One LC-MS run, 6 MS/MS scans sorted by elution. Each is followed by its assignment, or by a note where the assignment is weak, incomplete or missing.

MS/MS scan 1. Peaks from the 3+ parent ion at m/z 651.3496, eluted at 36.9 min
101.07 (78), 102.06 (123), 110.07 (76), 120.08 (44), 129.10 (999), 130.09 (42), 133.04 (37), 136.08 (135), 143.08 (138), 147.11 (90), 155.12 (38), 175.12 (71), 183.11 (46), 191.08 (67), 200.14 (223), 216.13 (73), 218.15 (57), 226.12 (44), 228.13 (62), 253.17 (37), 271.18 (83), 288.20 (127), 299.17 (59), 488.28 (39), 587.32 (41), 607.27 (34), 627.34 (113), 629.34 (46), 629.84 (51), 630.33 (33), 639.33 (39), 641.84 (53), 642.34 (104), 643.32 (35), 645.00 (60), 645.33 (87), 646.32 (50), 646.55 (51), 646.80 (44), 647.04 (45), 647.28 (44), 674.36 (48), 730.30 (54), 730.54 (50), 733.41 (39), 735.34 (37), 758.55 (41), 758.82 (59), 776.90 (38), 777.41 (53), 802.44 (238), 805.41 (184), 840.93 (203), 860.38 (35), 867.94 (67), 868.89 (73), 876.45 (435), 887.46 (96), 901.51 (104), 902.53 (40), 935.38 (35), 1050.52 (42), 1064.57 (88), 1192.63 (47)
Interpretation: AKAAGSTTAQYVGEKAAQAK as its M+1 isotope (0.99)
Formula: C83H139N25O29
Calculated monoisotopic mass: 1950.0171 Da
Assigned peaks: 101.07 Imm-Q | 102.06 Imm-E | 129.10 y1-H2O+ | 130.09 y1-NH3+ | 136.08 Imm-Y | 143.08 internal AA | 147.11 y1+ | 183.11 b2-NH3+ | 200.14 b2+ | 218.15 y2+ | 253.17 b3-H2O+ | 271.18 b3+ | 488.28 y5+ | 587.32 b7+ | 627.34 y19+++ | 776.90 y15++ | 802.44 y8+ | 805.41 y16++ | 840.93 y17++ | 867.94 y18-NH3++ | 876.45 y18++ | 887.46 b10+ | 901.51 y9+ | 1050.52 b11+ | 1064.57 y10+ | 1192.63 y11+

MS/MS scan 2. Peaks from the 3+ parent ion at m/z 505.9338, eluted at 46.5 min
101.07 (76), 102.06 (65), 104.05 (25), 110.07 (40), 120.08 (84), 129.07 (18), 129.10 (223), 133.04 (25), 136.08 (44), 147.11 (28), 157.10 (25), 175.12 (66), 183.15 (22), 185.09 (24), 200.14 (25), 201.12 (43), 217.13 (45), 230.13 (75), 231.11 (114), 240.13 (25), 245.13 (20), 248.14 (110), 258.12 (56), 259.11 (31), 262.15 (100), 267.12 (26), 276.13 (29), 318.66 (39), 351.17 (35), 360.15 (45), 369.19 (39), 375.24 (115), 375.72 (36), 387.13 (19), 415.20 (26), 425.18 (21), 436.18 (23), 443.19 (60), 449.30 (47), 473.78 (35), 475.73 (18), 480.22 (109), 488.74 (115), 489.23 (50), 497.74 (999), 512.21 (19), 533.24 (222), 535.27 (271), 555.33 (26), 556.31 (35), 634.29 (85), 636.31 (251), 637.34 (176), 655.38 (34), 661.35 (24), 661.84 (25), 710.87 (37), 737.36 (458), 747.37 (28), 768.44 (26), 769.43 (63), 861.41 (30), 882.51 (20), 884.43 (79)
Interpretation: KQLQ[+0.9840]GVNLTPC[+57.0215]EK (0.55) or KQ[+0.9840]LQGVNLTPC[+57.0215]EK (0.25) or another sequence or form (0.20)
The doubt is over which residue is modified.
Assigned peaks, taking the likeliest candidate: 101.07 Imm-Q | 102.06 Imm-E | 120.08 b2-H2O++ | 129.10 y1-H2O+ | 133.04 Imm-C(cam) | 147.11 y1+ | 240.13 b2-NH3+ | 258.12 y4-H2O++ | 267.12 y4++ | 436.18 y3+ | 533.24 y4+ | 556.31 b5+ | 634.29 y5+ | 655.38 b6+ | 747.37 y6+ | 769.43 b7+ | 861.41 y7+ | 882.51 b8+

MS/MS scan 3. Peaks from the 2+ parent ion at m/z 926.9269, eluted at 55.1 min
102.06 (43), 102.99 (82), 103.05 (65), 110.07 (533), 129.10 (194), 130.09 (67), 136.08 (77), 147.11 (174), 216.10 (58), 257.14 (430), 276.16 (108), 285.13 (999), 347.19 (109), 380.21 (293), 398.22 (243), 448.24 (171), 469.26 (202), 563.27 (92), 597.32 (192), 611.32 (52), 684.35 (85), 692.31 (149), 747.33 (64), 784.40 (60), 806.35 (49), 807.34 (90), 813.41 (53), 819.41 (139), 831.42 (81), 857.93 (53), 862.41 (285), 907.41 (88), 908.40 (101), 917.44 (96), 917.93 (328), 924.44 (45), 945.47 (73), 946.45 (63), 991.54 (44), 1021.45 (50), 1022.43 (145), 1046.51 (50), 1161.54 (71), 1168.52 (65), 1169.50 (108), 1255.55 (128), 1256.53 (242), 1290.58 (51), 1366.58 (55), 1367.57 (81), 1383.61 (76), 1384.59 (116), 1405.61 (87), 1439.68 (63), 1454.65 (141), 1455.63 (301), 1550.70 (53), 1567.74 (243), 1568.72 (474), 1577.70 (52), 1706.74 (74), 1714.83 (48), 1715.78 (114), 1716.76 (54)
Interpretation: HFLAQSFNTN[+0.9840]EDTAEK (0.90) or HFLAQSFN[+0.9840]TNEDTAEK (0.05)
The doubt is over which residue is modified.
Formula: C80H117N21O30
Calculated monoisotopic mass: 1851.8275 Da
Precursor error: +6.3 ppm
Assigned peaks, taking the likeliest candidate: 102.06 Imm-E | 110.07 Imm-H | 129.10 y1-H2O+ | 130.09 y1-NH3+ | 147.11 y1+ | 216.10 internal QS | 257.14 a2+ | 276.16 y2+ | 285.13 b2+ | 347.19 y3+ | 380.21 b3-H2O+ | 398.22 b3+ | 448.24 y4+ | 469.26 b4+ | 563.27 y5+ | 597.32 b5+ | 684.35 b6+ | 692.31 y6+ | 807.34 y7+ | 813.41 b7-H2O+ | 831.42 b7+ | 908.40 y8+ | 917.93 parent-H2O++ | 945.47 b8+ | 1022.43 y9+ | 1046.51 b9+ | 1161.54 b10+ | 1169.50 y10+ | 1256.53 y11+ | 1290.58 b11+ | 1366.58 y12-H2O+ | 1367.57 y12-NH3+ | 1384.59 y12+ | 1405.61 b12+ | 1455.63 y13+ | 1550.70 y14-H2O+ | 1568.72 y14+ | 1577.70 b14+ | 1706.74 b15+ | 1715.78 y15+

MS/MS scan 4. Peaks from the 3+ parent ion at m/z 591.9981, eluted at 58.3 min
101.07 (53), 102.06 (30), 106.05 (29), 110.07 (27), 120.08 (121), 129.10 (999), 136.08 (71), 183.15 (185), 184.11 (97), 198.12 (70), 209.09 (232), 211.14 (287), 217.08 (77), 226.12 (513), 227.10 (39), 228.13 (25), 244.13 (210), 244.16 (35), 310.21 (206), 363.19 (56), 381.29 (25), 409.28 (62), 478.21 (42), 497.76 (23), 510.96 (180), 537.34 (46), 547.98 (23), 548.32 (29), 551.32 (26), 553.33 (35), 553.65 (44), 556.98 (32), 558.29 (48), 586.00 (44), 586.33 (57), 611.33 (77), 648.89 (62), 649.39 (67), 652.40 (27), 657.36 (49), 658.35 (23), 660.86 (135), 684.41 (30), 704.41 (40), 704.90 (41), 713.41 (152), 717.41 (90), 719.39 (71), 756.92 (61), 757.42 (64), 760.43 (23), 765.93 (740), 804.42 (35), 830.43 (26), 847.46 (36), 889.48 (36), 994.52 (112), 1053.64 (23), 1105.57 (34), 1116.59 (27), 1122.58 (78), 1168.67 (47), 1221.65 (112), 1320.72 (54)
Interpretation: AATPIIWNPTMRKFK (0.25) or another sequence or form (0.75)
Assigned peaks: 120.08 Imm-F | 129.10 y1-H2O+ | 226.12 b3-H2O+ | 244.13 b3+ | 510.96 y12+++ | 586.00 parent-H2O+++ | 586.33 parent-H2O+++ 13C | 660.86 y10++ | 717.41 y11++ | 756.92 y12-H2O++ | 757.42 y12-NH3++ | 765.93 y12++ | 1320.72 y10+

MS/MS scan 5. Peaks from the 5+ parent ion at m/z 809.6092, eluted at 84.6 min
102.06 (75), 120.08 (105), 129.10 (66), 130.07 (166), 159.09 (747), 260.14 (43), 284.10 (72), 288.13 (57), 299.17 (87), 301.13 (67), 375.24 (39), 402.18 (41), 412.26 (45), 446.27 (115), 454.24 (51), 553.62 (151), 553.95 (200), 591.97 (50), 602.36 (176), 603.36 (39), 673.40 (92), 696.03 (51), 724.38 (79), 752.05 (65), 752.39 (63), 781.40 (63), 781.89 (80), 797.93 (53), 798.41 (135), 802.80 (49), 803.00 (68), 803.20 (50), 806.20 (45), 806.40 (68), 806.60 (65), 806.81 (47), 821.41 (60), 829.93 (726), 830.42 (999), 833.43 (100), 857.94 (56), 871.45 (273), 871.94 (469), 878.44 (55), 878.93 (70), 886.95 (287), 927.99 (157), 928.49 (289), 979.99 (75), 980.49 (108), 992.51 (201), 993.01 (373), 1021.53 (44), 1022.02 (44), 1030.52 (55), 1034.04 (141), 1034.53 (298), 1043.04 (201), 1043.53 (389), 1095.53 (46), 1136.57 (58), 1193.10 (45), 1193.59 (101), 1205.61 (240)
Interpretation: LNALKPDN[+0.9840]RIESEGGFIETWNPNNKPFQC[+57.0215]AGVALSR (0.65) or LNALKPDNRIESEGGFIETWNPNNKPFQC[+57.0215]AGVALSR as its M+1 isotope (0.05) or another sequence or form (0.30)
Assigned peaks, taking the likeliest candidate: 102.06 Imm-E | 120.08 Imm-F | 159.09 Imm-W | 260.14 internal TW-CO | 288.13 internal TW | 299.17 b3+ | 301.13 internal WN | 375.24 y3+ | 402.18 internal TWN | 412.26 b4+ | 446.27 y4+ | 454.24 internal PNNK | 553.62 y15+++ | 553.95 y15+++ 13C | 602.36 y6+ | 673.40 y7+ | 696.03 b19+++ | 724.38 y13++ | 781.40 y14++ | 781.89 y14++ 13C | 798.41 b15++ | 806.20 parent-NH3^5 | 806.40 parent-NH3^5 13C | 806.60 parent-NH3^5 13C2 | 806.81 parent-NH3^5 13C3 | 821.41 y15-NH3++ | 829.93 y15++ | 830.42 y15++ 13C | 833.43 y8+ | 871.94 b16++ | 878.44 y16-NH3++ | 878.93 y16-NH3++ 13C | 886.95 y16++ | 928.49 b17++ | 979.99 y17++ | 980.49 y17++ 13C | 993.01 b18++ | 1030.52 y18++ | 1034.53 b19-H2O++ | 1043.53 b19++ | 1136.57 b20++ | 1193.59 b21++ | 1205.61 y11+

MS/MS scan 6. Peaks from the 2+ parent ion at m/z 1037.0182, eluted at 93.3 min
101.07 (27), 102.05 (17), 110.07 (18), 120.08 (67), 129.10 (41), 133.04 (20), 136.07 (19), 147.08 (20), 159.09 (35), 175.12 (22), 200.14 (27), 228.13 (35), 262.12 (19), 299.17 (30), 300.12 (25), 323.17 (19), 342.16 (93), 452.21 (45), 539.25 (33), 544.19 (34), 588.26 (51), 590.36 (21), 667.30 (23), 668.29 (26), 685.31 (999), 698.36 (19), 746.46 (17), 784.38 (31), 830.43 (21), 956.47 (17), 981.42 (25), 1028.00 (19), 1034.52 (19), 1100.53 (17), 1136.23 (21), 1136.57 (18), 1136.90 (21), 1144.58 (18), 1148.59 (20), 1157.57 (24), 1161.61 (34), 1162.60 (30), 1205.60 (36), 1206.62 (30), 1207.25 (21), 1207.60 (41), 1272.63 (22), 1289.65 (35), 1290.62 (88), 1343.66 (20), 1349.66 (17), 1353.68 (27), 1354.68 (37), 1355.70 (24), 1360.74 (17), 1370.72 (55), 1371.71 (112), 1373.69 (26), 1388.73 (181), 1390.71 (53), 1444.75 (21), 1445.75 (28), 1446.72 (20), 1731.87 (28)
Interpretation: QVKNNNPFSFLVPPQESQ (0.90)
Formula: C93H141N25O29
Calculated monoisotopic mass: 2072.0327 Da
Precursor error: -5.2 ppm
Assigned peaks: 101.07 a1+ | 102.05 Imm-E | 120.08 Imm-F | 147.08 y1+ | 200.14 a2+ | 228.13 b2+ | 323.17 internal PPQ | 452.21 internal PPQE | 539.25 internal PPQES | 588.26 y5+ | 667.30 y6-H2O+ | 668.29 y6-NH3+ | 685.31 y6+ | 698.36 b6+ | 784.38 y7+ | 1272.63 b11-NH3+ | 1289.65 b11+ | 1370.72 b12-H2O+ | 1371.71 b12-NH3+ | 1388.73 b12+

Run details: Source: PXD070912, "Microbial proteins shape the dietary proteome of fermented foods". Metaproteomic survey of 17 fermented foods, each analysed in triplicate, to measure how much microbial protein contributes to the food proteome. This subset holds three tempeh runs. The peptides result from digestion with trypsin. Instrument: Orbitrap Exploris 480 (fragmentation by HCD).